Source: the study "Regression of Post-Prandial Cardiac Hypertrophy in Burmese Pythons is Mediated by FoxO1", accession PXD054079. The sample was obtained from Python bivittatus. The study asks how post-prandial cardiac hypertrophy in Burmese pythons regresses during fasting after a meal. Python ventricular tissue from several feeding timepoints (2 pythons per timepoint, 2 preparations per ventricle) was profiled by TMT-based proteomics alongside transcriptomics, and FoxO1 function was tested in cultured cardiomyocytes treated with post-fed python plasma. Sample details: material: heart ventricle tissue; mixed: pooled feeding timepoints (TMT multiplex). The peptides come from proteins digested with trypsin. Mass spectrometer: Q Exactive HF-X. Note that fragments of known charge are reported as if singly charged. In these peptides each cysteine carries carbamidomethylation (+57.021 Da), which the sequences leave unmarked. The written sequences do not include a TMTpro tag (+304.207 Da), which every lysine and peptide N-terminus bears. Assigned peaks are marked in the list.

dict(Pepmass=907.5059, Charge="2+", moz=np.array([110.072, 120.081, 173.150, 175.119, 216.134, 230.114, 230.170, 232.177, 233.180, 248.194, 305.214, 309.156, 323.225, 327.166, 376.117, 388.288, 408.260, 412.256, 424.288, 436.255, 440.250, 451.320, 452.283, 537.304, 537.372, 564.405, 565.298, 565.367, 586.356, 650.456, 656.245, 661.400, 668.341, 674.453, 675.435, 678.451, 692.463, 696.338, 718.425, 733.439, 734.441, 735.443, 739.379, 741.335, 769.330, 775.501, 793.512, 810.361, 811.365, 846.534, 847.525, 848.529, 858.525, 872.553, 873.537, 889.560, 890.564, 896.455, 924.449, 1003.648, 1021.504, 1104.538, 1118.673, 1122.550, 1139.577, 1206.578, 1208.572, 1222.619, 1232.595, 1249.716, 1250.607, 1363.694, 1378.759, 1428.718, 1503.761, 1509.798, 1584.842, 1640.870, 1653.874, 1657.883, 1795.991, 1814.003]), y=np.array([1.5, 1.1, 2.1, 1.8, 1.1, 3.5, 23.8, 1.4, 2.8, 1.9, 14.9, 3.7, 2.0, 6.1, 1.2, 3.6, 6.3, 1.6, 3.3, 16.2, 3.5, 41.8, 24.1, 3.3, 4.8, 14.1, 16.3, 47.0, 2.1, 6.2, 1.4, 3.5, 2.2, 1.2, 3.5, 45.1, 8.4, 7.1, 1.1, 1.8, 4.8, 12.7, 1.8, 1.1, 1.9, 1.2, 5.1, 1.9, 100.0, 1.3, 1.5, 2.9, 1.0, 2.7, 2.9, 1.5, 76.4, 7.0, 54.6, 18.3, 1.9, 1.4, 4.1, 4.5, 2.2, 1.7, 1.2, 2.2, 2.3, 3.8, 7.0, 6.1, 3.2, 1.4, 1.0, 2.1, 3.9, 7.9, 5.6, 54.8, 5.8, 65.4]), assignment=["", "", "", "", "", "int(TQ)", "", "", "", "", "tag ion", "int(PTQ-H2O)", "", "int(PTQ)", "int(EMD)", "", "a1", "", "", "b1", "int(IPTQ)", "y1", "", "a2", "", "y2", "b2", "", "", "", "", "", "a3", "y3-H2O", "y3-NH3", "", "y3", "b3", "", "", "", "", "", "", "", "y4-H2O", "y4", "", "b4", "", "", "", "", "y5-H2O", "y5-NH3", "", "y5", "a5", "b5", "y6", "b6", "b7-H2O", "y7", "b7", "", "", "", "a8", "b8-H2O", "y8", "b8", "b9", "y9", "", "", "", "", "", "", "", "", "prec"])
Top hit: MEMDIPTQIK 0.99
Chemical formula: C67[13C]14H138N14[15N]4O23S2; Theoretical neutral mass: 1812.9975 Da; Share of listed intensity explained: 63%; Bonds covered: 9 of 9; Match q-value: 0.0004; Taxon: Python bivittatus; Order not shown by the fragments: none